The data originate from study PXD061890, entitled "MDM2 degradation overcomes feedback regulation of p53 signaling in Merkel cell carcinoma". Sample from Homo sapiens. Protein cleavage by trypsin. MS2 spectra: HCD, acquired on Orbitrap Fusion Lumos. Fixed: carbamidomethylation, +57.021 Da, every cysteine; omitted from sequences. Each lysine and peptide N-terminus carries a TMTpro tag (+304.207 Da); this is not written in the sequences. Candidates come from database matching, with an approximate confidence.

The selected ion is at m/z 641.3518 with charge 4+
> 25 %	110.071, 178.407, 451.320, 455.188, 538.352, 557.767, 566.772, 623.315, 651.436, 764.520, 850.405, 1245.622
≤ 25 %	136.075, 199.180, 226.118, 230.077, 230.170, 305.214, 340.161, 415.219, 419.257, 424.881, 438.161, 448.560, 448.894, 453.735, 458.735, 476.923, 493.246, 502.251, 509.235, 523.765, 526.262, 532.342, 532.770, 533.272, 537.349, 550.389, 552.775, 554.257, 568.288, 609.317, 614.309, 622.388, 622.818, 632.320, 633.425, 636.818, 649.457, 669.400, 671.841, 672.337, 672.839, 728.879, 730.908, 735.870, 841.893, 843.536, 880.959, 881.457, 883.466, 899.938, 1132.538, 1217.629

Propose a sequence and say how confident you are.
NLHCSSELPQNDVLLSK, 99%

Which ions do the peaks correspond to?
immonium H (110.071), int(PQ) (226.118), int(ND) (230.077), cleaved tag (305.214), int(PQN) (340.161), b4++ (415.219), b1 (419.257), y1 (451.320), int(PQND) (455.188), b5++ (458.735), b6-H2O++ (493.246), b6++ (502.251), b2 (532.342), y2 (538.352), int(PQNDV) (554.257), b7-H2O++ (557.767), b7++ (566.772), b8-H2O++ (614.309), b8++ (623.315), y3-H2O (633.425), y3 (651.436), b3 (669.400), b9++ (671.841), b9++ isotope (672.337), b9++ 2nd isotope (672.839), b10++ (735.870), y4 (764.520), b12-NH3++ (841.893), b12++ (850.405), b13++ (899.938), b7 (1132.538), a8 (1217.629), b8 (1245.622)